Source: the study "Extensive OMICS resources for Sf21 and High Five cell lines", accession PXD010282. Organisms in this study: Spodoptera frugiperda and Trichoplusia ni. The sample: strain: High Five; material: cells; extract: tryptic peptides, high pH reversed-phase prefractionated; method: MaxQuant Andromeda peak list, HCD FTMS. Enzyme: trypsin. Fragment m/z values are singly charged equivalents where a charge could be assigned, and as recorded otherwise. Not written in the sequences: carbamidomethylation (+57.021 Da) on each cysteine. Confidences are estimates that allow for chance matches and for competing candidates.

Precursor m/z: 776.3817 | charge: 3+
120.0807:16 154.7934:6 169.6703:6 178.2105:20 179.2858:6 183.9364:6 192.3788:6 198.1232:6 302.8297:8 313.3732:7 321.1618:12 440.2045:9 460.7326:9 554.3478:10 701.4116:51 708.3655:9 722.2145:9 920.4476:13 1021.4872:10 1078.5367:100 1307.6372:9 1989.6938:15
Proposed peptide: RGLGGIFFDDLDTPDQQSAFK - fairly confident, 90%
Chemical formula: C104H155N27O34 | Monoisotopic mass: 2326.1230 Da | Mass error: +0.1 ppm | Intensity explained: 63% | Backbone bonds with an ion: 6 of 20 | Order taken from the database: R1-I6, F8-D10, L11-D12, P14-D15, Q16-K21
Interpreted peaks: {"1078.5367": "b10", "701.4116": "b7", "120.0807": "Imm-F", "920.4476": "y8", "1021.4872": "y9", "554.3478": "b6", "708.3655": "y6", "460.7326": "y8++"}